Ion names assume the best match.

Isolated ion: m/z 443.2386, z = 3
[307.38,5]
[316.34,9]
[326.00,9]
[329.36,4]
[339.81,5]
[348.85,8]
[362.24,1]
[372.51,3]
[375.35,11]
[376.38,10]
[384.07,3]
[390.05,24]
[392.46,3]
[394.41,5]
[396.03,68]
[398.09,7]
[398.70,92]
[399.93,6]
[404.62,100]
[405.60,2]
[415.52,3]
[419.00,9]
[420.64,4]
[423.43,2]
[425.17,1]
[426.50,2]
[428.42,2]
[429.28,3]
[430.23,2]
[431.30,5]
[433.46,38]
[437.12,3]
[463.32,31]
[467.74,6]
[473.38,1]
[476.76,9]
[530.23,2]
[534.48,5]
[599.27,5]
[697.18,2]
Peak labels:
433.46,b(6)++
463.32,y(2)+
316.34,y(4)++
476.76,b(7)++
348.85,b(5)-H3PO4++
534.48,y(3)+
429.28,b(2)+
Call: [TMT6plex]-QATS[Phospho]PASK[TMT6plex]
Conf.: strong, 85%
Other possibilities: [TMT6plex]-QAT[Phospho]SPASK[TMT6plex] (very weak, 5%)
The fragments leave the site open.
Modifications: a TMT 6/10/11-plex tag on the N-terminus, phosphorylation on S4 and a TMT 6/10/11-plex tag on K8
Molecular formula: C48[13C]8H97N12[15N]2O20P
Error: -0.8 ppm
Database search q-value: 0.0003
Protein: Nucleolar transcription factor 1 (UBTF, P17480)
Species: Homo sapiens
Measured neutral mass: 1326.694 Da

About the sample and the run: The sample comes from Homo sapiens. The sample: strain: HEK293T; material: cells; extract: phosphopeptide enrichment (Fe-NTA); fraction: 5. The peptides come from proteins digested with trypsin. Precursors were fragmented using CID; instrument: Orbitrap Fusion Lumos. Low-resolution MS/MS; allow 0.5 m/z on fragment masses.